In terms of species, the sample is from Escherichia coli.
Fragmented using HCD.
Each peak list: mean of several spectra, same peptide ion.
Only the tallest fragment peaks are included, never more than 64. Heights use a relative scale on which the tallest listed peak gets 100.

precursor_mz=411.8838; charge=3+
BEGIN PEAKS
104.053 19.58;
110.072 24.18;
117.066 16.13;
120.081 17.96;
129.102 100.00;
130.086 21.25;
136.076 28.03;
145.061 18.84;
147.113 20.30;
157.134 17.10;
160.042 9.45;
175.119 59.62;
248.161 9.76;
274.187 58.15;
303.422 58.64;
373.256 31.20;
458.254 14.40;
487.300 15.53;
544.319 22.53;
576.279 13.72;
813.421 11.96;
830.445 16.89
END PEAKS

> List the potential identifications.
SGMKTANGNVVR (firm)

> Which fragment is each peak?
- 175.119: y1
- 274.187: y2
- 373.256: y3
- 544.319: y5
- 104.053: imm. M
- 145.061: b2
- 830.445: y8
- 117.066: a2
- 487.300: y4
- 576.279: b6
- 813.421: y8-NH3

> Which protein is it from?
Uncharacterized protein YfeY (yfeY, P76537), residues 72 to 83.

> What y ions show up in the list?
y1, y2, y3, y4, y5 and y8.

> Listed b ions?
b2 and b6.

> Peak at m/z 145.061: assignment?
m/z 145.061 is identified as b2, representing the first 2 residues (SG), charge 1+.